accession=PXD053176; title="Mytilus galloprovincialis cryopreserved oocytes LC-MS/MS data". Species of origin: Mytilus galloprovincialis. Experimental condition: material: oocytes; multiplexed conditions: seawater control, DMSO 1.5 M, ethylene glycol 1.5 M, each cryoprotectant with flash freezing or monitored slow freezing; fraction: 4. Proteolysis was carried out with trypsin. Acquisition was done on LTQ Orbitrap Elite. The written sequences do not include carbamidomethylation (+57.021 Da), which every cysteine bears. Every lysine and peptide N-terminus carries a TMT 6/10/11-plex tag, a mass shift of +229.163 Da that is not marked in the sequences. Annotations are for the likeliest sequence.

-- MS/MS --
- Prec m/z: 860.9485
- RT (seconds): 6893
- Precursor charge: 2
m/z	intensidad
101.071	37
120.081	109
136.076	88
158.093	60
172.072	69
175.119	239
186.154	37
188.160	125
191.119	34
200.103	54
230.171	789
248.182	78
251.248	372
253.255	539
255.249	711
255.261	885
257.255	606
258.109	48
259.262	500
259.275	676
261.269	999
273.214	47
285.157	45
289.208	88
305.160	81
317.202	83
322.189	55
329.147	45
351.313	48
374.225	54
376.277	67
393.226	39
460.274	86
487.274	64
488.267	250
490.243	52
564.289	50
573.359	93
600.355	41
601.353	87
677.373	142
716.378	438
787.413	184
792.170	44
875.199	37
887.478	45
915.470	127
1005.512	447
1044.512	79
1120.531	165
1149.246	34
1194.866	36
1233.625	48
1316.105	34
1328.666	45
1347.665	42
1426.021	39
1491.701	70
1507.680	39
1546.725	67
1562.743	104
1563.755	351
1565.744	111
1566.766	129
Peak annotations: 175.119: y1; 322.189: y2; 393.226: y3; 564.289: y5; 677.373: y6; 1005.512: y9; 1120.531: y10; 1233.625: y11; 1347.665: y12; 317.202: b1; 374.225: b2; 488.267: b3; 601.353: b4; 716.378: b5; 787.413: b6; 915.470: b7; 1044.512: b8; 1328.666: b11; 158.093: y1-17; 305.160: y2-17; 490.243: y4-17; 289.208: a1; 460.274: a3; 573.359: a4; 887.478: a7; 285.157: internal-GNI; 329.147: internal-AQE; 101.071: Q immonium; 120.081: F immonium; 230.171: intact tag
Possible identities:
- SGNIDAQELGNAFR 0.99
Formula: C70[13C]4H118N21[15N]O25
Monoisotopic mass: 1719.8743 Da
Error: +4.7 ppm
Backbone bonds with an ion: 12 of 13
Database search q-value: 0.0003
Organism: Mytilus galloprovincialis